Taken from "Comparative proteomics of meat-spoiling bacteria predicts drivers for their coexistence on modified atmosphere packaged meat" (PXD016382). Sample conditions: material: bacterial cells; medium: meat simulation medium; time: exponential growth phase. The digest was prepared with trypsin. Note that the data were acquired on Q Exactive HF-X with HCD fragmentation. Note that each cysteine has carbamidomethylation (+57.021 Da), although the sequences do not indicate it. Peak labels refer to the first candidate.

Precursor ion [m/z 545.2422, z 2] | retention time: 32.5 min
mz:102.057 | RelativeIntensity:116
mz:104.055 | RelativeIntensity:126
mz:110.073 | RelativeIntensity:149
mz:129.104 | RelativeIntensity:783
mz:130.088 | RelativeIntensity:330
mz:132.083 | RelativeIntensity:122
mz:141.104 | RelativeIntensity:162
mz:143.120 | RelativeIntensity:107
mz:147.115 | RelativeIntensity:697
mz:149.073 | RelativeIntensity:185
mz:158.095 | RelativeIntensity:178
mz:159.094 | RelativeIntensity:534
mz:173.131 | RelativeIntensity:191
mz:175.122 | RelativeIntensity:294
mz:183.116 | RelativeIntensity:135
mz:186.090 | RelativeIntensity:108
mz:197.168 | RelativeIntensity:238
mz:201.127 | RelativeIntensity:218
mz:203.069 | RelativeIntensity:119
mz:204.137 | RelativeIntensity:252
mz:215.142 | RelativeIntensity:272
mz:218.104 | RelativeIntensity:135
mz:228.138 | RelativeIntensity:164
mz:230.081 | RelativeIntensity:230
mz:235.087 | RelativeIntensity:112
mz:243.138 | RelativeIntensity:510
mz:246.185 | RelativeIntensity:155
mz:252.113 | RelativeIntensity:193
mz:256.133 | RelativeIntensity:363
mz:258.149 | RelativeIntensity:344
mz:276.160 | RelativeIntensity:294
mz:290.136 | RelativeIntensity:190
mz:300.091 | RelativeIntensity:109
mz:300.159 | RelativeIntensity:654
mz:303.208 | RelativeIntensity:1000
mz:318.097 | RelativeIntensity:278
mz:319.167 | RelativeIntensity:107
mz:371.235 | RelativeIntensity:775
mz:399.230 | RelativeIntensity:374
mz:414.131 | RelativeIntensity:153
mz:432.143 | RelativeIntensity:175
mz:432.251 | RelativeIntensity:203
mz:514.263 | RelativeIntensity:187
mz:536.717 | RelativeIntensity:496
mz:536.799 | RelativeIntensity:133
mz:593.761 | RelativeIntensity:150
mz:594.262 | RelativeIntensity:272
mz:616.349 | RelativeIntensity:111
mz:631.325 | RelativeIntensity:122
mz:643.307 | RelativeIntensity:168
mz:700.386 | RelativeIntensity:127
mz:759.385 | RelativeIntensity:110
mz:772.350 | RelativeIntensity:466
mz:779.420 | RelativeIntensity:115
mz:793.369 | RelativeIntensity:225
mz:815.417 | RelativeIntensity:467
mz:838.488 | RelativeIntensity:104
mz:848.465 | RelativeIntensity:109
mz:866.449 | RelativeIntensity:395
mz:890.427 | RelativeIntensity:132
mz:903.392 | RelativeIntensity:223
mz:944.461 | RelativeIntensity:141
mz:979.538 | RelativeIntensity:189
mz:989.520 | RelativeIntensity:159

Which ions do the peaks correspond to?
y1 +R at 175.122, y4 +HMA at 514.263, y5 +E at 643.307, y6 +E at 772.350, y7 +M at 903.392, y1-NH3 at 158.095, a2 at 290.136, E immonium at 102.057, M immonium at 104.055, H immonium at 110.073, W immonium at 159.094

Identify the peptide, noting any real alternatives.
WMEEHMAR
Estimated confidence: 99%
Not ruled out: -

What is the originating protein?
Putative pyruvate oxidase, thiamin-dependent, FAD-binding (BTBSAS_160025, A0A2X0Q197, Brochothrix thermosphacta), residues 347 to 354; the same sequence is also encoded elsewhere (other genes: 1).